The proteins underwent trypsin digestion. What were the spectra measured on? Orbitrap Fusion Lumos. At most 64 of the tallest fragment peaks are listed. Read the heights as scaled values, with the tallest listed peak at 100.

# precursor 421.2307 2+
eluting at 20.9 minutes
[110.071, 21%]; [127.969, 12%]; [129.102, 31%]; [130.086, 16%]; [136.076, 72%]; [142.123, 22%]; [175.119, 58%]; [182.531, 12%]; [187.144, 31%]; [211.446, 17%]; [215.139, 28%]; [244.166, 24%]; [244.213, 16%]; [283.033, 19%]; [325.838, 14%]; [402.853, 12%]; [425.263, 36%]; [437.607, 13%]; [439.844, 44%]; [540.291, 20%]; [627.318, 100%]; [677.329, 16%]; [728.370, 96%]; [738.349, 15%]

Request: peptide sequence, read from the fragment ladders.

Given a precursor m/z of 421.2307 and a charge of 2+, the neutral mass equals 840.447 Da.

The y ladder begins at 19.018 (water plus a proton) and is read from the C-terminus:
y1 175.119: +156.101 = R
y3 425.263: +250.144 = tentatively H + L/I, order unknown
y4 540.291: +115.028 = D
y5 627.318: +87.027 = S
y6 728.370: +101.052 = T
From the last y ion up to MH+: 113.08 = L/I

From these steps alone: LTSD[gap 250.144]R. Leu and Ile weigh the same, so both are written L.

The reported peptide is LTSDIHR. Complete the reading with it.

IH accounts for the 250.144 gap (calc. 250.143).
Peptide mass: 840.445 Da (calculated).

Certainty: 0.99
Labelled peaks: 175.119 [y1], 425.263 [y3], 540.291 [y4], 627.318 [y5], 728.370 [y6], 215.139 [b2], 187.144 [a2], 110.071 [Imm-H]